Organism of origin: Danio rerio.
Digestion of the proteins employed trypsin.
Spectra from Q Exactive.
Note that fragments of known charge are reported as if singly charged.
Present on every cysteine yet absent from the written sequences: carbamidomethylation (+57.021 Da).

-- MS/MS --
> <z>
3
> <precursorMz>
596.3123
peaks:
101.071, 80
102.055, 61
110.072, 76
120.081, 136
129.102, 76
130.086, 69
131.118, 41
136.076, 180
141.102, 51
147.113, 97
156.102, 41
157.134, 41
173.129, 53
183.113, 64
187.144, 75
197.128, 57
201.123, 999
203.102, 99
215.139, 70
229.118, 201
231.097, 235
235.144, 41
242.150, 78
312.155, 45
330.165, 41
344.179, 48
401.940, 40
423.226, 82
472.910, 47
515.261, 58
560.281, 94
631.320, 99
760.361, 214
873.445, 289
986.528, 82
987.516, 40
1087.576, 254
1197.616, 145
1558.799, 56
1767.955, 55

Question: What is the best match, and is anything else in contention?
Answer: DLTELQTLIEAHFEK
Posterior probability: 0.99

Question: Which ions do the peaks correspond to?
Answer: 101.071 imm. Q | 102.055 imm. E | 110.072 imm. H | 120.081 imm. F | 129.102 y(1)-H2O | 130.086 y(1)-NH3 | 147.113 y(1) | 187.144 internal LT-CO | 197.128 internal LT-H2O | 201.123 a(2) | 203.102 internal TE-CO | 215.139 internal LT | 229.118 b(2) | 231.097 internal TE | 242.150 internal LQ | 312.155 b(3)-H2O | 330.165 b(3) | 344.179 internal LTE | 423.226 y(3) | 560.281 y(4) | 631.320 y(5) | 760.361 y(6) | 873.445 y(7) | 986.528 y(8) | 1087.576 y(9) | 1197.616 y(10)-H2O | 1558.799 y(13)

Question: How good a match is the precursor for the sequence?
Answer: Referenced to the computed m/z of 596.3122, the error is +0.1 ppm.

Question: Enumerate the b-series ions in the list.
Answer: b2 and b3.

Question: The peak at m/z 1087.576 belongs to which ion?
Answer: The signal at m/z 1087.576 corresponds to y(9), namely the last 9 residues (TLIEAHFEK), charge 1+.

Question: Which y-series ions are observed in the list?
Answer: y1, y3, y4, y5, y6, y7, y8, y9 and y13.